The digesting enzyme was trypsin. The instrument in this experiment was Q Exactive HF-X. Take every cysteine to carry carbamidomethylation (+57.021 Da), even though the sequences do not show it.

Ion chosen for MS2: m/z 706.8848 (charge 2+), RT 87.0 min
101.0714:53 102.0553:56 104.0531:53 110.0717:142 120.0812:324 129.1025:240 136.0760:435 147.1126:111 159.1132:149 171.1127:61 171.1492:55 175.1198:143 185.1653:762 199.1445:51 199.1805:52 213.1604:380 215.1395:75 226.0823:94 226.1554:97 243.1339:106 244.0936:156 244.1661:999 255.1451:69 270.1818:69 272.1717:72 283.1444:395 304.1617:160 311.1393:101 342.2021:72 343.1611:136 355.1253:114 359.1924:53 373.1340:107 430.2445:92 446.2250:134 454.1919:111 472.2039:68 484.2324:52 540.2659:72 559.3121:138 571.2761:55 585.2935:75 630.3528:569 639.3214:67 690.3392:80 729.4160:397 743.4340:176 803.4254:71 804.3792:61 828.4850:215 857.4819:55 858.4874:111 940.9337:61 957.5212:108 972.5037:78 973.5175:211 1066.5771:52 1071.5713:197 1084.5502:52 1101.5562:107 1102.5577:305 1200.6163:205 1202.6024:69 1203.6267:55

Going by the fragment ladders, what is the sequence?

The precursor appears at m/z 706.8848 with charge 2+; its neutral mass is 1411.755 Da.

Starting from water plus a proton (19.018), the y series reads from the C-terminus:
y1 147.1126: +128.0948 = K
y2 244.1661: +97.0535 = P
y3 359.1924: +115.0263 = D
y4 446.2250: +87.0326 = S
y5 559.3121: +113.0871 = L/I
y6 630.3528: +71.0407 = A
y7 729.4160: +99.0632 = V
y8 828.4850: +99.0690 = V
y9 957.5212: +129.0362 = E
y10 1071.5713: +114.0501 = N
y11 1200.6163: +129.0450 = E
How far from the last y ion to MH+? 212.15 = possibly L/I + V

b ladder as read from the N-terminus, with a proton (1.007) as the base:
b2 213.1604: +212.1531 = possibly L/I + V
b3 342.2021: +129.0417 = E
b5 585.2935: +243.0914 = possibly D + Q, or E + N, or G + W

Result: {212.1531}ENEVVALSDPK, incomplete where a mass is shown. Read L as L or I.

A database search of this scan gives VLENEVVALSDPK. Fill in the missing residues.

212.1531 = VL (calculated 212.152)
The peptide's calculated mass is 1411.756 Da.

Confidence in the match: firm, 99%
Fragment assignments:
244.1661: y2
185.1653: a2
630.3528: y6
729.4160: y7
213.1604: b2
129.1025: y1-H2O
828.4850: y8
1200.6163: y11
1071.5713: y10
244.0936: int. EN
559.3121: y5
343.1611: int. NEV
446.2250: y4
355.1253: int. ENE-H2O
147.1126: y1
957.5212: y9
373.1340: int. ENE
243.1339: int. LE
226.1554: y2-H2O
226.0823: int. EN-H2O
215.1395: int. LE-CO
585.2935: b5
342.2021: b3
270.1818: int. VVA
472.2039: int. ENEV
171.1127: int. VA
102.0553: immonium E
171.1492: int. VV-CO
359.1924: y3
199.1445: int. VV